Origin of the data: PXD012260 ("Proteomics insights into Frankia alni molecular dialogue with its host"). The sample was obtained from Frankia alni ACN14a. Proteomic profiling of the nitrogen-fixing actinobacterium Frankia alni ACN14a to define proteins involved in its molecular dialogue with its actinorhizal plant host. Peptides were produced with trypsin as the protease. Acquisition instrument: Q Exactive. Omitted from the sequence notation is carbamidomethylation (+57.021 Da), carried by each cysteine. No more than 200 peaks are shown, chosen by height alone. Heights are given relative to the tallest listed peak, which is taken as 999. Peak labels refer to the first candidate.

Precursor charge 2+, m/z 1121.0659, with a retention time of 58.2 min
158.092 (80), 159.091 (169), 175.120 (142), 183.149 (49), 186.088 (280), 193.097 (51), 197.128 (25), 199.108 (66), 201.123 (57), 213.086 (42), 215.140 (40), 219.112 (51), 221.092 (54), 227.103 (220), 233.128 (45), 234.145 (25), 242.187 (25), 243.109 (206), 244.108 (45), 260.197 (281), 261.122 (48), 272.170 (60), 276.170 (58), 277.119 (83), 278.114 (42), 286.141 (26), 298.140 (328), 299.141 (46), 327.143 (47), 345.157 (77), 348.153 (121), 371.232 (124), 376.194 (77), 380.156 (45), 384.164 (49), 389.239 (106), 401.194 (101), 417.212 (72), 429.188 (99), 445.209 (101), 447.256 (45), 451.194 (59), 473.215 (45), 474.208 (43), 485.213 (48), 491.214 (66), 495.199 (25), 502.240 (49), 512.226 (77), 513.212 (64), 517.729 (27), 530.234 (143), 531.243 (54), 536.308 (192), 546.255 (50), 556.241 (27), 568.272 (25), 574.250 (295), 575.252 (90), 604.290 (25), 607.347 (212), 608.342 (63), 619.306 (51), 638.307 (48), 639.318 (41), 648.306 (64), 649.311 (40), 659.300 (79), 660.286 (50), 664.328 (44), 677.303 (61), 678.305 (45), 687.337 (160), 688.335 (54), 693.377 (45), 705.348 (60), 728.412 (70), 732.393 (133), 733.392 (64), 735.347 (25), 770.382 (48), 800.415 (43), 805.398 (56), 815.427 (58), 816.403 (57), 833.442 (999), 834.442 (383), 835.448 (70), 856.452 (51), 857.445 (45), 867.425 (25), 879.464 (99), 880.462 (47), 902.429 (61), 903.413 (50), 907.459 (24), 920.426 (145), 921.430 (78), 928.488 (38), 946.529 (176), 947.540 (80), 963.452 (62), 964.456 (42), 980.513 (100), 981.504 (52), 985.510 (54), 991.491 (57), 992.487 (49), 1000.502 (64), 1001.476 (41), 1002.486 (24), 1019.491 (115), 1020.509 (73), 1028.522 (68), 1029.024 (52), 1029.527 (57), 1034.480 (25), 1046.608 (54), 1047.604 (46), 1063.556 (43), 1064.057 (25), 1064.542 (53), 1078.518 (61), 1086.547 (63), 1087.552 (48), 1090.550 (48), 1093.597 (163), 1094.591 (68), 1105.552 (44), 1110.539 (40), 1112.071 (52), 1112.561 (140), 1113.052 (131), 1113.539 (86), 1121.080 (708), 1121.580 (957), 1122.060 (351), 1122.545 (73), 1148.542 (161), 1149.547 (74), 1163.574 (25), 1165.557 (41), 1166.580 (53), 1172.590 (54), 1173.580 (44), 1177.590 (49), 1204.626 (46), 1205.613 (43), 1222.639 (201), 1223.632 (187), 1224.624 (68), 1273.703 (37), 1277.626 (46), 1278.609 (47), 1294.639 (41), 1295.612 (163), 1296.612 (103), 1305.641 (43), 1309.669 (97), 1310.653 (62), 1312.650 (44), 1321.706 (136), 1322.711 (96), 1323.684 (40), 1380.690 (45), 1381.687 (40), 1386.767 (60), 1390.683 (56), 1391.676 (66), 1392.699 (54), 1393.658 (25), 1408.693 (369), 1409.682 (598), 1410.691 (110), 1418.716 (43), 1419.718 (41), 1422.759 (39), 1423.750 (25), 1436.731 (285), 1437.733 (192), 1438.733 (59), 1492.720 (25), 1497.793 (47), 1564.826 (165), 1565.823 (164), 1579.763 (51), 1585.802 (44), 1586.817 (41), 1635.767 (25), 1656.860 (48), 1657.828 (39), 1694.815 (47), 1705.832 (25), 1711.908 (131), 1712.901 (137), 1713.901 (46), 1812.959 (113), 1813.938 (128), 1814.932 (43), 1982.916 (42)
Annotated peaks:
158.092  a2
159.091  imm(W)
186.088  b2
199.108  internal PE-CO
219.112  internal AF
227.103  internal PE
242.187  y2-H2O
243.109  b3
244.108  internal GW
260.197  y2
276.170  internal FK
277.119  internal EF
298.140  internal PEA
299.141  internal PEA 13C
345.157  internal GWT
371.232  y3-H2O
389.239  y3
401.194  a4
429.188  b4
445.209  internal PEAF
491.214  internal DVEF
502.240  a5
512.226  b5-H2O
513.212  b5-NH3
530.234  b5
536.308  y4
574.250  internal PEAFE
575.252  internal PEAFE 13C
607.347  y5
648.306  b11++
649.311  a6
659.300  b6-H2O
660.286  b6-NH3
677.303  b6
678.305  b6 13C
687.337  internal PEAFEI
688.335  internal PEAFEI 13C
805.398  b7
815.427  y7-H2O
833.442  y7
834.442  y7 13C
835.448  y7 13C2
856.452  y14++
902.429  b8-H2O
903.413  b8-NH3
920.426  b8
921.430  b8 13C
946.529  y8
947.540  y8 13C
991.491  y16-NH3++
1001.476  b9-H2O
1002.486  b9-H2O 13C
1019.491  b9
1028.522  y17++
1029.024  y17++ 13C
1029.527  y17++ 13C2
1093.597  y9
1094.591  y9 13C
1112.071  precursor-H2O++
1112.561  precursor-NH3++
1148.542  b10
1149.547  b10 13C
1204.626  y10-H2O
1205.613  y10-NH3
1222.639  y10
1223.632  y10 13C
1295.612  b11
1296.612  b11 13C
1321.706  y11
1322.711  y11 13C
1380.690  a12
1381.687  a12 13C
1390.683  b12-H2O
1391.676  b12-NH3
1408.693  b12
1418.716  y12-H2O
1419.718  y12-H2O 13C
1436.731  y12
1437.733  y12 13C
1438.733  y12 13C2
1564.826  y13
1565.823  y13 13C
1705.832  b15
1711.908  y14
1712.901  y14 13C
1713.901  y14 13C2
1812.959  y15
Proposed sequence: NAGWTFKDVEFLPEAFEIK (prob. 99%)
Calculated mass: 2240.1154 Da
Precursor mass error: +0.8 ppm
Matched intensity: 56%
Cleavages seen: 15 of 18
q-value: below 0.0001
Protein: Bacterial bifunctional deaminase-reductase C-terminal domain-containing protein (FRAAL4173, Q0RI56)
Order not shown by the fragments: N1-A2, P13-E14, I18-K19